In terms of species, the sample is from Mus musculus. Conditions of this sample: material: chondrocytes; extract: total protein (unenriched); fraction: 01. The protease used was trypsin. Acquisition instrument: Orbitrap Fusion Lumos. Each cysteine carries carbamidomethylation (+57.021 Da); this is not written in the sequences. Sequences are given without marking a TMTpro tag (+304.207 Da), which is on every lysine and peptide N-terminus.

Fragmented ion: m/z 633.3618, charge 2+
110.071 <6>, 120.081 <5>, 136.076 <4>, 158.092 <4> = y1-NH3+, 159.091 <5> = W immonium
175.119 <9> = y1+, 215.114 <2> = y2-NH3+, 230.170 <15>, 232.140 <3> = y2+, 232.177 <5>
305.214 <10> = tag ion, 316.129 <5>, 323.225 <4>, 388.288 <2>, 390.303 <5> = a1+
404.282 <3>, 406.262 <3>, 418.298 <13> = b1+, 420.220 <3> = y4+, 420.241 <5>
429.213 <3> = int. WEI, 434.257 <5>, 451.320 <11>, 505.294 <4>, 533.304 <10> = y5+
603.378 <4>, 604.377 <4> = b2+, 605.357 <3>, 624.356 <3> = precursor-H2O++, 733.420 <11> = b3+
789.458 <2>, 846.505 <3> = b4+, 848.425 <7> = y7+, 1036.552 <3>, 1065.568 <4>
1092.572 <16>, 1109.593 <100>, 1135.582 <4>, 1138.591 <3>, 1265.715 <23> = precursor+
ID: LWEISTGR 99%
Modified residues: only the fixed ones
Calculated mass: 1264.7100 Da
Precursor error: -0.8 ppm
Share of listed intensity explained: 35%
Backbone bonds with an ion: 6 of 7
Species: Mus musculus
Measured neutral mass: 1264.709 Da
Order not fixed by the main ion series: S5-T6